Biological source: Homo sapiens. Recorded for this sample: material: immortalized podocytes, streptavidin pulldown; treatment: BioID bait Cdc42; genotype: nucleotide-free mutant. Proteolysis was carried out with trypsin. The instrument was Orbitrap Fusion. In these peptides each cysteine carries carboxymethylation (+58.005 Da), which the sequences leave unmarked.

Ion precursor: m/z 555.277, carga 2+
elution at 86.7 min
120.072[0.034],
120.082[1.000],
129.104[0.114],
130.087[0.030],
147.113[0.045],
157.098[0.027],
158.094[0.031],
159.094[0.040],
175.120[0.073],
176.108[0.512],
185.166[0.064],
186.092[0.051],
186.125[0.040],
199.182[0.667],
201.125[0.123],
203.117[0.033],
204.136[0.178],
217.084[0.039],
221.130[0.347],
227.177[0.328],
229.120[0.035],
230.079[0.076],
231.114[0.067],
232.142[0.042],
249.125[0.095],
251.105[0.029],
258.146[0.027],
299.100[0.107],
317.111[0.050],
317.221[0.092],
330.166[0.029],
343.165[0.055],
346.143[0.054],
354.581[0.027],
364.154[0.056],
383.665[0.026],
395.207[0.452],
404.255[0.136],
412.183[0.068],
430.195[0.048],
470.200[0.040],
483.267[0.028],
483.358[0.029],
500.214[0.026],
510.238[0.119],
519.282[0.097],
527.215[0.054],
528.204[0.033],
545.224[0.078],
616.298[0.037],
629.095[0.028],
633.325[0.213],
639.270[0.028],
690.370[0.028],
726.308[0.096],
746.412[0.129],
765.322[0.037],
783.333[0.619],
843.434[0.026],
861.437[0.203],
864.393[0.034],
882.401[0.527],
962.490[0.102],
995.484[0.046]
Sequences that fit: {"FTDINDSLGK": "firm, 99%"}
Mods: none | Chemical formula: C48H76N12O18 | Theoretical neutral mass: 1108.5401 Da | Bond coverage: 9 of 9 | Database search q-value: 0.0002 | Protein's organism: Homo sapiens | Neutral mass: 1108.539 Da
Assigned peaks:
120.072[0.034] "?",
120.082[1.000] "immonium F",
129.104[0.114] "y1-H2O",
130.087[0.030] "y1-NH3",
147.113[0.045] "y1",
157.098[0.027] "?",
158.094[0.031] "?",
159.094[0.040] "?",
175.120[0.073] "?",
176.108[0.512] "?",
185.166[0.064] "?",
186.092[0.051] "?",
186.125[0.040] "y2-H2O",
199.182[0.667] "?",
201.125[0.123] "?",
203.117[0.033] "?",
204.136[0.178] "y2",
217.084[0.039] "?",
221.130[0.347] "a2",
227.177[0.328] "?",
229.120[0.035] "?",
230.079[0.076] "?",
231.114[0.067] "b2-H2O",
232.142[0.042] "?",
249.125[0.095] "b2",
251.105[0.029] "?",
258.146[0.027] "int SLG",
299.100[0.107] "int NDS-H2O",
317.111[0.050] "int NDS",
317.221[0.092] "y3",
330.166[0.029] "?",
343.165[0.055] "int DIN",
346.143[0.054] "b3-H2O",
354.581[0.027] "?",
364.154[0.056] "b3",
383.665[0.026] "?",
395.207[0.452] "?",
404.255[0.136] "y4",
412.183[0.068] "?",
430.195[0.048] "int INDS",
470.200[0.040] "?",
483.267[0.028] "?",
483.358[0.029] "?",
500.214[0.026] "?",
510.238[0.119] "?",
519.282[0.097] "y5",
527.215[0.054] "?",
528.204[0.033] "?",
545.224[0.078] "?",
616.298[0.037] "y6-NH3",
629.095[0.028] "?",
633.325[0.213] "y6",
639.270[0.028] "?",
690.370[0.028] "?",
726.308[0.096] "?",
746.412[0.129] "y7",
765.322[0.037] "?",
783.333[0.619] "?",
843.434[0.026] "y8-H2O",
861.437[0.203] "y8",
864.393[0.034] "?",
882.401[0.527] "?",
962.490[0.102] "y9",
995.484[0.046] "?"
Probable second peptide in the scan: LLVGSEDYGR, charge 2, m/z 554.79; its peaks: 175.120 is y1, 227.177 is b2, 232.142 is y2, 395.207 is y3, 510.238 is y4, 726.308 is y6, 783.333 is y7, 882.401 is y8, 995.484 is y9